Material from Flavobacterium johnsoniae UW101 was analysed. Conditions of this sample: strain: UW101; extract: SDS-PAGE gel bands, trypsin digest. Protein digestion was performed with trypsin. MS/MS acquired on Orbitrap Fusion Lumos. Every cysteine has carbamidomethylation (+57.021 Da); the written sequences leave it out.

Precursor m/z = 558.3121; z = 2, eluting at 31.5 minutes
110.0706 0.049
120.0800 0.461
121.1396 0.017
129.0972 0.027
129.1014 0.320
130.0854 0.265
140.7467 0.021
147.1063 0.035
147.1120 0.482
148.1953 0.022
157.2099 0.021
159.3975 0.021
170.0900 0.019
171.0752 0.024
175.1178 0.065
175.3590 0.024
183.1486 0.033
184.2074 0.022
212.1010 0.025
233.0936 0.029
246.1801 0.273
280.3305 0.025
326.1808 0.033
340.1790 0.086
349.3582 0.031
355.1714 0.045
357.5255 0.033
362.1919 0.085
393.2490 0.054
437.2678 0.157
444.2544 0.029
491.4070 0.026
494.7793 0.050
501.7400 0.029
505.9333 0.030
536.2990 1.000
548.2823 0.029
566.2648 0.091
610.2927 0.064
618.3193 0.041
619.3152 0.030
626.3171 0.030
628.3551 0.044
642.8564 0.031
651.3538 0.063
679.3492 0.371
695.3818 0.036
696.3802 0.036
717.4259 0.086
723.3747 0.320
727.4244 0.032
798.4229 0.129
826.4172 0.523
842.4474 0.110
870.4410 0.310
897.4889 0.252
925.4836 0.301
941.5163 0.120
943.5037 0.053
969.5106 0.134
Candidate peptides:
1. [Delta:H(2)C(2)]-TDRPNLFVK - 70%
Annotation: 147.1120 -> y1, 120.0800 -> Imm-F, 129.1014 -> y1-18, 723.3747 -> b6, 870.4410 -> b7, 246.1801 -> y2, 130.0854 -> y1-17, 437.2678 -> y7(2+), 969.5106 -> b8, 941.5163 -> a8, 842.4474 -> a7, 717.4259 -> y6, 362.1919 -> b6(2+), 610.2927 -> b5, 393.2490 -> y3, 494.7793 -> y8(2+), 695.3818 -> a6